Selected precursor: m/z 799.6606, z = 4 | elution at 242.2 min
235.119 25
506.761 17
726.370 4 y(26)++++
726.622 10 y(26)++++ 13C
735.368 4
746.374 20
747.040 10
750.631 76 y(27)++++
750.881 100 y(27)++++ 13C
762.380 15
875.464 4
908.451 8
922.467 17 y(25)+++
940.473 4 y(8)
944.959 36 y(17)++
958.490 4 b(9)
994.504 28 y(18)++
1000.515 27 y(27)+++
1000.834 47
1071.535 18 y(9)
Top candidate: PVPHDLLADLHVTADAFQALMDKDQGLHK (confidence 0.90)
Mods: none
Chemical formula: C142H223N39O43S
Calculated monoisotopic mass: 3194.6183 Da
Precursor mass error: -1.6 ppm
Share of listed intensity explained: 68%
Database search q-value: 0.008
Protein match: DUF465 domain-containing protein (PP_4593, Q88E73)
Species: Pseudomonas putida

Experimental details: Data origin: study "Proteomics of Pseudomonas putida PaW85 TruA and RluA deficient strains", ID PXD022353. Organism of origin: Pseudomonas putida KT2440. Conditions of this sample: strain: PaW85 (KT2440 isogenic); material: whole cells; genotype: wild type; medium: M9 glucose + casamino acids; time: mid-log phase. Digestion of the proteins employed trypsin. Which instrument? LTQ Orbitrap XL.